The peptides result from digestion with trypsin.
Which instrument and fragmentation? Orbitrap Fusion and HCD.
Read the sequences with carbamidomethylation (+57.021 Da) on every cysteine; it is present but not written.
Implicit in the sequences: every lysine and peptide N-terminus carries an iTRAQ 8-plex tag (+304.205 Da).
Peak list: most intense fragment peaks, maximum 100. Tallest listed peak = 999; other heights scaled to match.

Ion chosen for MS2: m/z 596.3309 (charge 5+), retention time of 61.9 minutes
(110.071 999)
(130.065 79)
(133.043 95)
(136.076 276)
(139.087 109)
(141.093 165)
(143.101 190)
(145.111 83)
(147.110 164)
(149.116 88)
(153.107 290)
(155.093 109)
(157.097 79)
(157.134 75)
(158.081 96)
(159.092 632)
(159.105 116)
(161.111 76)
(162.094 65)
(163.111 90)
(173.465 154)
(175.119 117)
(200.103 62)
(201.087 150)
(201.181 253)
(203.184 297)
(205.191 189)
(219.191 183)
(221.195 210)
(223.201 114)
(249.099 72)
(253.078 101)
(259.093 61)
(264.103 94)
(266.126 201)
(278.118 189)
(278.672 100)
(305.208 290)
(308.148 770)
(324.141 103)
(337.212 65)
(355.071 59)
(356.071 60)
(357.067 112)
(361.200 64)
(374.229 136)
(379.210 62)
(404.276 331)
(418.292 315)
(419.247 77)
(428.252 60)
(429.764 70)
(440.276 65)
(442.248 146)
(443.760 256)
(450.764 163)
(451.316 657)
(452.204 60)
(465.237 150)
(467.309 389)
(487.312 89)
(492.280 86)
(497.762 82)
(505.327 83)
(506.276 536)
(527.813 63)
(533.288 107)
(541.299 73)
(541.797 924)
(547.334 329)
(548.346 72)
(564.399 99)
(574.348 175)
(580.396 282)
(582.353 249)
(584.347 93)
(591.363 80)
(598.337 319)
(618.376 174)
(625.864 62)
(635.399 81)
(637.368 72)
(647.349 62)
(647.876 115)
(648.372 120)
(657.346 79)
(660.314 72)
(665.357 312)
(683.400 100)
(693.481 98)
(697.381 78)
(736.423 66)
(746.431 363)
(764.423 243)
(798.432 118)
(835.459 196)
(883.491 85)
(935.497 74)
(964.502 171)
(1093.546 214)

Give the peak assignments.
* 451.316 = y1
* 582.353 = y2
* 697.381 = y3
* 798.432 = y4
* 935.497 = y5
* 657.346 = y8(2+)
* 418.292 = b1
* 547.334 = b2
* 618.376 = b3
* 746.431 = b4
* 883.491 = b5
* 442.248 = b5(2+)
* 506.276 = b6(2+)
* 541.797 = b7(2+)
* 598.337 = b8(2+)
* 647.876 = b9(2+)
* 683.400 = b10(2+)
* 497.762 = b6-17(2+)
* 533.288 = b7-17(2+)
* 379.210 = internal HQL
* 452.204 = internal WHQ
* 110.071 = immonium H
* 159.092 = immonium W
* 648.372 = b9(2+) M+1

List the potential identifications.
LEAQHQALVALWHQLHTDMK
ID confidence: 0.99

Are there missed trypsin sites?
There are none.

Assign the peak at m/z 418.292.
Ion b1 is the peak at m/z 418.292: the first residue (L), charge 1+.

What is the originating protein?
Plectin (A0A8D0NHE9), residues 1634 to 1653; it is shared, with other genes numbering 22.

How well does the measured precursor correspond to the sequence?
The computed m/z is 596.3316; the error is therefore -1.2 ppm.